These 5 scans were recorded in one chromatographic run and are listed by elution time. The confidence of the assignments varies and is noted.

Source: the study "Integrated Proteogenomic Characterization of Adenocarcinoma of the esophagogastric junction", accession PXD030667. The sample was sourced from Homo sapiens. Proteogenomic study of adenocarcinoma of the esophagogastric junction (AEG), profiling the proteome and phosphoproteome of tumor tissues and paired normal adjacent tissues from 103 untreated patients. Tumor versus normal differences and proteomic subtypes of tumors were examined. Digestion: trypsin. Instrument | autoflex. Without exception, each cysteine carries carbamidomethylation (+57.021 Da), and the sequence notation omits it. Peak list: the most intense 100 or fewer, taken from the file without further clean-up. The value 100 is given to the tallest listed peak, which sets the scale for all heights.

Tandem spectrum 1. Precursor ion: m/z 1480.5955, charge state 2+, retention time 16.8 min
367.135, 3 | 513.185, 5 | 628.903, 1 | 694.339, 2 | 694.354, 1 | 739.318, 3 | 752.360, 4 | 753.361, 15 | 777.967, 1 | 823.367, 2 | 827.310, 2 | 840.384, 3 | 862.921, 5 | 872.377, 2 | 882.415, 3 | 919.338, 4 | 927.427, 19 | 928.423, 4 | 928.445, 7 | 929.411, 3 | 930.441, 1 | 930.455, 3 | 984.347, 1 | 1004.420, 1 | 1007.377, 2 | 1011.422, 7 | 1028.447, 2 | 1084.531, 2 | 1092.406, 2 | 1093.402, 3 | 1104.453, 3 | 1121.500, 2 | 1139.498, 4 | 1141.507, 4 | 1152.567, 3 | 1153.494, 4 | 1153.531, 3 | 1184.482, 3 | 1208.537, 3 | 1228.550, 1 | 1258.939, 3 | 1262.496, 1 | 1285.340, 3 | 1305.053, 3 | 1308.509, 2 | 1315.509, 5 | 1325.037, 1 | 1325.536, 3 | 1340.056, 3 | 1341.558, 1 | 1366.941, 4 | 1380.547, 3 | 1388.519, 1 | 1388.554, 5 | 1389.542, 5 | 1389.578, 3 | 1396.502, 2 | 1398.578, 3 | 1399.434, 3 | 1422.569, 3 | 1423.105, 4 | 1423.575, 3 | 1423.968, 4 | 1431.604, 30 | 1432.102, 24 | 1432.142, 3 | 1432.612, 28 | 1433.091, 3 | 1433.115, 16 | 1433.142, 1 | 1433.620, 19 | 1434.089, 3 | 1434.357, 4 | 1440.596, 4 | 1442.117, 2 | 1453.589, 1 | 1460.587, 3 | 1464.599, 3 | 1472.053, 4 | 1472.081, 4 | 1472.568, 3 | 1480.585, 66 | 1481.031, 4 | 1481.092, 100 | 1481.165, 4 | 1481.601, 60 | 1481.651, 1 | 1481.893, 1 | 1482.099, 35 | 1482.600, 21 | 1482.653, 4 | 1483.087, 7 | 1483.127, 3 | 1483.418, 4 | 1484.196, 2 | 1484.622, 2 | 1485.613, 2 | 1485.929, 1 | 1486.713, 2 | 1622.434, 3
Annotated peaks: 840.384 y8; 927.427 y9; 1139.498 y11; 1388.554 y26^2+; 753.361 b7; 1011.422 b9; 1153.494 b11; 823.367 y8-17; 1121.500 y11-18; 1208.537 y12-98; 1315.509 y25-17^2+; 1431.604 precursor-98^2+; 1472.081 precursor-17^2+; 1480.585 precursor^2+; 928.423 y9 isotope; 1432.102 precursor-98^2+ isotope; 1432.612 precursor-98^2+ 2nd isotope; 1433.115 precursor-98^2+ 3rd isotope; 1481.092 precursor^2+ isotope; 1481.601 precursor^2+ 2nd isotope; 1482.099 precursor^2+ 3rd isotope
Putative peptide: SPEGPREEEAAGGEEES[Phospho]PDSSPHGEASR
Chance of being right: 90%
Chemical formula: C114H175N36O55P

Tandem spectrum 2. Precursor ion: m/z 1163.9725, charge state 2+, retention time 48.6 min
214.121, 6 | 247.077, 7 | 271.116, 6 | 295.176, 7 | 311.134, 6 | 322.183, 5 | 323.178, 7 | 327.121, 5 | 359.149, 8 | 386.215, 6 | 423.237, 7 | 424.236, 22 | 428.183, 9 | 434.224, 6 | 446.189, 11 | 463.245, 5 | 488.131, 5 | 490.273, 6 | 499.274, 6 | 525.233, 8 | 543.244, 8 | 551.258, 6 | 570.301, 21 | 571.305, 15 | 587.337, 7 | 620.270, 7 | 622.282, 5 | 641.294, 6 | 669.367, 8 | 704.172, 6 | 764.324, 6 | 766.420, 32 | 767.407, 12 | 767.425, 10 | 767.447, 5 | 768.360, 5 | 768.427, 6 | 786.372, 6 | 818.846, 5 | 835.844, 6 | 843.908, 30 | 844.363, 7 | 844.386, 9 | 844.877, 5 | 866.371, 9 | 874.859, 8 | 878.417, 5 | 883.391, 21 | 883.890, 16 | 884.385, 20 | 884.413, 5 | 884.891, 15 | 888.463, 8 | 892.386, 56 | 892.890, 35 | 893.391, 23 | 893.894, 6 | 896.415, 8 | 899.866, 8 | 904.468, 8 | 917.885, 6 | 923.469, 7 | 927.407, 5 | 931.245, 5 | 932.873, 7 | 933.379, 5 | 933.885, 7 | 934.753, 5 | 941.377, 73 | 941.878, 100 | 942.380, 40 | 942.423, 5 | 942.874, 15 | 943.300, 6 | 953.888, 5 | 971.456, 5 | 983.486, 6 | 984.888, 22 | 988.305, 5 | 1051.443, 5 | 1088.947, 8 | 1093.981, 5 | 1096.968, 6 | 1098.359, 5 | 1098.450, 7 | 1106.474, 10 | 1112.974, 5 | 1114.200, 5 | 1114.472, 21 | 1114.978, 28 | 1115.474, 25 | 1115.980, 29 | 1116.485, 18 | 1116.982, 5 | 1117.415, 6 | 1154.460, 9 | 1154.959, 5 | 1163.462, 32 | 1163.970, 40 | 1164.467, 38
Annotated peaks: 322.183 y2; 423.237 y3; 570.301 y4; 669.367 y5; 766.420 y6; 941.377 y16^2+; 984.888 y17^2+; 359.149 b4; 446.189 b5; 543.244 b6; 768.360 b8; 892.386 y16-98^2+; 932.873 y16-17^2+; 428.183 b5-18; 525.233 b6-18; 622.282 b7-18; 1163.970 precursor^2+; 551.258 internal PPQNN; 571.305 y4 isotope; 767.425 y6 isotope; 768.427 y6 2nd isotope; 892.890 y16-98^2+ isotope; 893.391 y16-98^2+ 2nd isotope; 893.894 y16-98^2+ 3rd isotope; 933.379 y16-17^2+ isotope; 933.885 y16-17^2+ 2nd isotope; 941.878 y16^2+ isotope; 942.380 y16^2+ 2nd isotope; 942.874 y16^2+ 3rd isotope; 1164.467 precursor^2+ isotope
Putative peptide: GTEASPPQNNS[Phospho]GSSS[Phospho]PVFTFR
Chance of being right: 35%
Lower-ranked matches: GTEASPPQNNSGS[Phospho]SS[Phospho]PVFTFR 25%; GTEASPPQNNSGSS[Phospho]S[Phospho]PVFTFR 20%; GTEASPPQNNS[Phospho]GS[Phospho]SSPVFTFR 5%; something else 15%
Too few site-determining ions to place the modification firmly.

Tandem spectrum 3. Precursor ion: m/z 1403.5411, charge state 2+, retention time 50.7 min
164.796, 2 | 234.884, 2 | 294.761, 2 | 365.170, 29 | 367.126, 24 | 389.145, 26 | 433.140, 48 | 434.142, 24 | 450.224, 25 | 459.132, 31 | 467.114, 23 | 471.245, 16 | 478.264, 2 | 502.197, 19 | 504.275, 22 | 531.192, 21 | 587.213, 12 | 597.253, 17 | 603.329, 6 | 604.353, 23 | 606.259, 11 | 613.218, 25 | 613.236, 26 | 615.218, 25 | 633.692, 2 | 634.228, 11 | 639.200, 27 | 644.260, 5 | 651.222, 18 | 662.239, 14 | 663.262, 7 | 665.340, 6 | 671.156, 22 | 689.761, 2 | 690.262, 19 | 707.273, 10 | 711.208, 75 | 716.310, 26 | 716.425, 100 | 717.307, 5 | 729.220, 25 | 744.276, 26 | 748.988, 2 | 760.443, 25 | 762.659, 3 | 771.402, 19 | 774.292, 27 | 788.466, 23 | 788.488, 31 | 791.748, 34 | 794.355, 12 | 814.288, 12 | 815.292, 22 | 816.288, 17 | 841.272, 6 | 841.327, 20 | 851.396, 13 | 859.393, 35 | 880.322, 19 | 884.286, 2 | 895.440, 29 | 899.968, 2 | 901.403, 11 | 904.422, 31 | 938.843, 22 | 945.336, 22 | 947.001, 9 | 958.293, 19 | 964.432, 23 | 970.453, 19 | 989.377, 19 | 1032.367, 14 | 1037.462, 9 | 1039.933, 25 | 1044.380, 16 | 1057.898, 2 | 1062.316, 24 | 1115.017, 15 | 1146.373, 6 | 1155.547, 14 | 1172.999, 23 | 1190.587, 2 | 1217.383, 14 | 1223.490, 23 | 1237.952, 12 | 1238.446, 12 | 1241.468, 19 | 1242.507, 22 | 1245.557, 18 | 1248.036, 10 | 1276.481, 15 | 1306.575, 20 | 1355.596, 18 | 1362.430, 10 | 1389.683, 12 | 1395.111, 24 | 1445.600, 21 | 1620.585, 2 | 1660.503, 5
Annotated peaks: 504.275 y5; 716.425 y7; 1355.596 y12; 729.220 b6; 1217.383 b11; 1172.999 y22-98^2+; 433.140 b4-98; 467.114 b4-64; 711.208 b6-18; 1032.367 b10-98; 434.142 b4-98 isotope
Putative peptide: M[Oxidation]SES[Phospho]PTPCSGSSFEET[Phospho]EALVNTAAK
Chance of being right: 70%
Lower-ranked matches: M[Oxidation]S[Phospho]ESPTPCSGSSFEET[Phospho]EALVNTAAK 10%; something else 20%
Too few site-determining ions to place the modification firmly.

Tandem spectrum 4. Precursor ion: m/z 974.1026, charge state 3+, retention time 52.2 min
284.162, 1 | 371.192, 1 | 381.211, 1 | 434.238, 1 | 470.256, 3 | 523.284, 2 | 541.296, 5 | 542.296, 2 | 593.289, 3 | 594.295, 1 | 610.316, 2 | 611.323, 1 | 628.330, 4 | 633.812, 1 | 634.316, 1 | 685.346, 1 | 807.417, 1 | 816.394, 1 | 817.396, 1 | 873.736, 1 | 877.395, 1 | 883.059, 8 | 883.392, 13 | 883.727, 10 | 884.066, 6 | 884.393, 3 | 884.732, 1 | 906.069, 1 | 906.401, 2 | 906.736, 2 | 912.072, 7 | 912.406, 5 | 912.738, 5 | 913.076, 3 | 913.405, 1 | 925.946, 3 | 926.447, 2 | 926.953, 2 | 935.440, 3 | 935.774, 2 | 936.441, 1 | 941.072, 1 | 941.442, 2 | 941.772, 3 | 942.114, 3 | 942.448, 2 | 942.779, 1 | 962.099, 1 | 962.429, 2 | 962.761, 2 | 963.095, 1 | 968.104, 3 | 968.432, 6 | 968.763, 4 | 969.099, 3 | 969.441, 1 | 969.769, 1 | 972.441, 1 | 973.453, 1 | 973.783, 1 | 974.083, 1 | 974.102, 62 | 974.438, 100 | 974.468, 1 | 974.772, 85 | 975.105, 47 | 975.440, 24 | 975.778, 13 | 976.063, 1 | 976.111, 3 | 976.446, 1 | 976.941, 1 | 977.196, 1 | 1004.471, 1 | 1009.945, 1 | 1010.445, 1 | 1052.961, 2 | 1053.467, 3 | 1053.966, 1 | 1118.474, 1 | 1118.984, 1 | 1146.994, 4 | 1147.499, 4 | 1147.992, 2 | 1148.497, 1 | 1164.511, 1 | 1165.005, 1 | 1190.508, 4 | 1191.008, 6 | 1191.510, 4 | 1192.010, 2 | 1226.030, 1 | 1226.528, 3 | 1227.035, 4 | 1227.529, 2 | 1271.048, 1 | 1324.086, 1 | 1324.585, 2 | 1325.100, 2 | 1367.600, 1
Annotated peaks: 381.211 y3; 593.289 y5; 807.417 y7; 925.946 y18^2+; 1052.961 y20^2+; 1118.474 y21^2+; 1146.994 y22^2+; 1190.508 y23^2+; 1226.030 y24^2+; 1324.086 y26^2+; 883.059 y26^3+; 1367.600 y27^2+; 912.072 y27^3+; 371.192 b4; 470.256 b5; 541.296 b6; 628.330 b7; 685.346 b8; 816.394 b9; 1164.511 b24^2+; 523.284 b6-18; 610.316 b7-18; 972.441 b11-98; 941.442 precursor-98^3+; 968.104 precursor-18^3+; 968.432 precursor-17^3+; 974.102 precursor^3+; 284.162 internal SPV; 542.296 b6 isotope; 594.295 y5 isotope; 611.323 b7-18 isotope; 817.396 b9 isotope; 883.392 y26^3+ isotope; 883.727 y26^3+ 2nd isotope; 884.066 y26^3+ 3rd isotope; 912.406 y27^3+ isotope; 912.738 y27^3+ 2nd isotope; 913.076 y27^3+ 3rd isotope; 926.447 y18^2+ isotope; 926.953 y18^2+ 2nd isotope; 941.772 precursor-98^3+ isotope; 942.114 precursor-98^3+ 2nd isotope; 942.448 precursor-98^3+ 3rd isotope; 968.763 precursor-17^3+ isotope; 969.099 precursor-17^3+ 2nd isotope; 969.441 precursor-17^3+ 3rd isotope; 974.438 precursor^3+ isotope; 974.772 precursor^3+ 2nd isotope; 975.105 precursor^3+ 3rd isotope; 1053.467 y20^2+ isotope; 1053.966 y20^2+ 2nd isotope; 1118.984 y21^2+ isotope; 1147.499 y22^2+ isotope; 1147.992 y22^2+ 2nd isotope; 1148.497 y22^2+ 3rd isotope; 1165.005 b24^2+ isotope; 1191.008 y23^2+ isotope; 1191.510 y23^2+ 2nd isotope; 1192.010 y23^2+ 3rd isotope; 1226.528 y24^2+ isotope; 1227.035 y24^2+ 2nd isotope; 1227.529 y24^2+ 3rd isotope; 1324.585 y26^2+ isotope
Putative peptide: VSSPVASGMSS[Phospho]PSGGSTVSFSHTLPDFSK
Chance of being right: 90%
Lower-ranked matches: VSSPVASGMS[Phospho]SPSGGSTVSFSHTLPDFSK 5%
Too few site-determining ions to place the modification firmly.
Chemical formula: C122H191N32O47PS

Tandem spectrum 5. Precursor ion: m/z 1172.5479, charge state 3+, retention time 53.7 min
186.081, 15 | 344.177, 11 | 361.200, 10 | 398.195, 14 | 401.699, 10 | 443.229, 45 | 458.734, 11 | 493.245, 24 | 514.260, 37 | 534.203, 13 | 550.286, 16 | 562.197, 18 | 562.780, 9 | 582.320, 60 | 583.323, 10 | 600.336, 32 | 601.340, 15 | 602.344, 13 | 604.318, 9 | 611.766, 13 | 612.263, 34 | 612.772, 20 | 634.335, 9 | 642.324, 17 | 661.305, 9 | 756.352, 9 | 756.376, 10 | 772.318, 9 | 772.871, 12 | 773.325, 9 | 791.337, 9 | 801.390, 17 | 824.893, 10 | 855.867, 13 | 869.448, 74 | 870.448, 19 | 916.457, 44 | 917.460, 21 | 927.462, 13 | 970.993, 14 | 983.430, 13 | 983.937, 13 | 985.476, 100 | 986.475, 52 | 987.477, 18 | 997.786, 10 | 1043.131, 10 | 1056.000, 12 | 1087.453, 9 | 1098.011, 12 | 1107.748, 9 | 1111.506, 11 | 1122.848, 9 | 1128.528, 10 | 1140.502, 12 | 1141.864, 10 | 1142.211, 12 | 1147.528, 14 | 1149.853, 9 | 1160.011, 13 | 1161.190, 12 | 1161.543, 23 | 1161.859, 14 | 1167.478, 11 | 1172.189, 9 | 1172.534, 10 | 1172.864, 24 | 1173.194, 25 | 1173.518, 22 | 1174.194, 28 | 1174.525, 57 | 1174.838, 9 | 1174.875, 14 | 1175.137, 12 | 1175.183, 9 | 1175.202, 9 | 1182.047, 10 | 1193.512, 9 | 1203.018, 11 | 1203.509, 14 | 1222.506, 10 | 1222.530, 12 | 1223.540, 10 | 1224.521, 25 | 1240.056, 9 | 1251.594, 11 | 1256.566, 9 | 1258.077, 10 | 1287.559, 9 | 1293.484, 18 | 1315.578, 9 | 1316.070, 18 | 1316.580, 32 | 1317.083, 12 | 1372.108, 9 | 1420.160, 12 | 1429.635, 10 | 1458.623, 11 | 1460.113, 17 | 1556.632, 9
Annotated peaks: 801.390 y7; 985.476 y9; 493.245 y9^2+; 855.867 y16^2+; 983.430 y19^2+; 1203.018 y24^2+; 1315.578 y27^2+; 1372.108 y28^2+; 443.229 b4-17; 514.260 b5-17; 642.324 b6-17; 756.376 b7-17; 869.448 b8-17; 1172.534 precursor^3+; 870.448 b8-17 isotope; 983.937 y19^2+ isotope; 986.475 y9 isotope; 987.477 y9 2nd isotope; 1172.864 precursor^3+ isotope; 1173.194 precursor^3+ 2nd isotope; 1173.518 precursor^3+ 3rd isotope; 1203.509 y24^2+ isotope; 1316.070 y27^2+ isotope; 1316.580 y27^2+ 2nd isotope; 1317.083 y27^2+ 3rd isotope
Putative peptide: QFIAAQNLGPASGHGTPASSPSSSS[Phospho]LPSPM[Oxidation]SPTPR
Chance of being right: 15%
Lower-ranked matches: QFIAAQNLGPASGHGTPASSPSSS[Phospho]SLPSPM[Oxidation]SPTPR 15%; QFIAAQNLGPASGHGTPASS[Phospho]PSSSSLPSPM[Oxidation]SPTPR 15%; QFIAAQNLGPASGHGTPASSPSS[Phospho]SSLPSPM[Oxidation]SPTPR 10%; something else 45%
Too few site-determining ions to place the modification firmly.